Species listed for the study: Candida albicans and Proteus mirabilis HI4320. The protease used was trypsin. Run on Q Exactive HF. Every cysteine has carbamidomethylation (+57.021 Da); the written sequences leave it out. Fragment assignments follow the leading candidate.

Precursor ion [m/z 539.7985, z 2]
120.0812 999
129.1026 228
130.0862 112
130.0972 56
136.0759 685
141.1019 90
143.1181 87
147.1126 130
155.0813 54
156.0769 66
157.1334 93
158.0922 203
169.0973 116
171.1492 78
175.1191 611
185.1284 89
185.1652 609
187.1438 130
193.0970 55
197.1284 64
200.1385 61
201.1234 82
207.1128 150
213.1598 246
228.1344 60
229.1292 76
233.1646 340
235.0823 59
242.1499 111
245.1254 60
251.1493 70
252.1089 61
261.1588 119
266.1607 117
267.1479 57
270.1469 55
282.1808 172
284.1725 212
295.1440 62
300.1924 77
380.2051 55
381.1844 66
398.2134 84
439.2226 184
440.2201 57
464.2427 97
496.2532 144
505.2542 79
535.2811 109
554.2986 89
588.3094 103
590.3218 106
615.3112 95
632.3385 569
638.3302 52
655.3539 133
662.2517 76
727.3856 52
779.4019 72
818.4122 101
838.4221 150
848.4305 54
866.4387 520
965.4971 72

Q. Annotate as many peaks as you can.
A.
| m/z | ion |
|---|---|
| 175.1191 | y1 +R |
| 464.2427 | y4 +TTS |
| 535.2811 | y5 +A |
| 632.3385 | y6 +P |
| 779.4019 | y7 +F |
| 866.4387 | y8 +S |
| 965.4971 | y9 +V |
| 213.1598 | b2 +LV |
| 300.1924 | b3 +S |
| 158.0922 | y1-NH3 |
| 245.1254 | y2-NH3 |
| 615.3112 | y6-NH3 |
| 848.4305 | y8-H2O |
| 282.1808 | b3-H2O |
| 185.1652 | a2 |
| 141.1019 | internal-PA-CO |
| 169.0973 | internal-PA |
| 270.1469 | internal-PAT |
| 120.0812 | imm. F |

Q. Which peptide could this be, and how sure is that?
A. LVSFPATTSR - very high, 99%

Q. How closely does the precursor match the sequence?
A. The calculated value is m/z 539.7982, and the resulting error is +0.5 ppm.

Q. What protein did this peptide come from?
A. Nucleotidyl transferase AbiEii/AbiGii toxin family protein (PMI2316, B4F2G4, Proteus mirabilis), residues 188 to 197.